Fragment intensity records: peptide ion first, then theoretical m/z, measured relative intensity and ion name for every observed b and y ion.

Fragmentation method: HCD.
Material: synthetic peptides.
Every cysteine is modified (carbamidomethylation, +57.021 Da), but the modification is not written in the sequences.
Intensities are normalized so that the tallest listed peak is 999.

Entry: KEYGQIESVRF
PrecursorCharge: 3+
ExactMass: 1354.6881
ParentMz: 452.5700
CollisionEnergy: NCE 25
MZ: [166.086,254.648,258.145,303.648,319.169,322.187,360.190,375.711,421.256,424.711,478.230,508.288,595.812,606.288,637.330,719.372,750.414,848.415]
height: [170,30,30,80,10,110,20,40,90,20,100,969,30,899,999,290,210,20]
assignment: ["y1","y4++","b2","b5++","y5++","y2","b6++","y6++","y3","b7++","b4","y4","b10++","b5","y5","b6","y6","b7"]

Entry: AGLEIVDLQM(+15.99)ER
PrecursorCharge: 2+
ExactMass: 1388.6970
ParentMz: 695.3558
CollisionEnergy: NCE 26
MZ: [175.119,242.150,304.162,371.193,451.197,453.721,484.277,510.263,574.784,579.255,583.345,631.326,692.340,698.372,807.367,811.456,906.435,939.515,1019.519,1148.562]
height: [50,240,50,659,140,30,380,30,50,260,160,40,230,80,769,50,999,20,440,140]
assignment: ["y1","b3","y2","b4","y3","y7++","b5","y8++","y9++","y4","b6","y10++","y5","b7","y6","b8","y7","b9","y8","y9"]

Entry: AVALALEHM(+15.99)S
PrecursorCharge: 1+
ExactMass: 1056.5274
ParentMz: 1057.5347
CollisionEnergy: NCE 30
MZ: [171.113,242.150,253.085,355.234,390.144,426.271,519.187,539.355,632.271,668.398,703.308,805.457,816.392,887.429,952.492]
height: [50,230,150,230,999,490,290,290,210,360,170,699,80,120,220]
assignment: ["b2","b3","y2","b4","y3","b5","y4","b6","y5","b7","y6","b8","y7","y8","b9"]

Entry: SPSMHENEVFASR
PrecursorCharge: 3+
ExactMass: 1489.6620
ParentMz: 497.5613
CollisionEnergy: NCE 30
MZ: [175.119,185.092,240.632,262.151,333.188,392.158,456.679,480.257,506.214,540.224,544.760,579.325,610.280,653.796,658.782,669.266,702.322,708.367,783.309,822.410,912.352,951.453,1011.420,1088.512]
height: [70,120,60,80,300,50,130,999,10,20,210,210,40,210,10,30,80,60,40,90,190,90,30,20]
assignment: ["y1","b2","y4++","y2","y3","b7++","b8++","y4","b9++","b5","y9++","y5","y10++","y11++","b12++","b6","y12++","y6","b7","y7","b8","y8","b9","y9"]

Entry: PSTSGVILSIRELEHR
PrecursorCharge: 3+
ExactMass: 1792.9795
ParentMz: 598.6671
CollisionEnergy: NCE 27
MZ: [175.119,185.092,286.140,312.178,373.172,520.286,529.262,554.305,576.828,633.370,682.904,711.415,741.912,754.931,755.430,805.455,810.441,848.971]
height: [70,180,40,120,30,30,20,30,50,130,90,290,50,410,310,899,40,999]
assignment: ["y1","b2","b3","y2","b4","y8++","b6","y4","y9++","y10++","y11++","y12++","b14++","y13++","b8","y14++","b15++","y15++"]

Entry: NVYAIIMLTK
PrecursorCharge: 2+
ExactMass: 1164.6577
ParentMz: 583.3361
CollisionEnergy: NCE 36
MZ: [147.113,214.119,248.160,361.245,377.182,448.219,492.285,605.369,718.453,789.490,952.554]
height: [529,959,529,559,370,90,859,669,500,579,999]
assignment: ["y1","b2","y2","y3","b3","b4","y4","y5","y6","y7","y8"]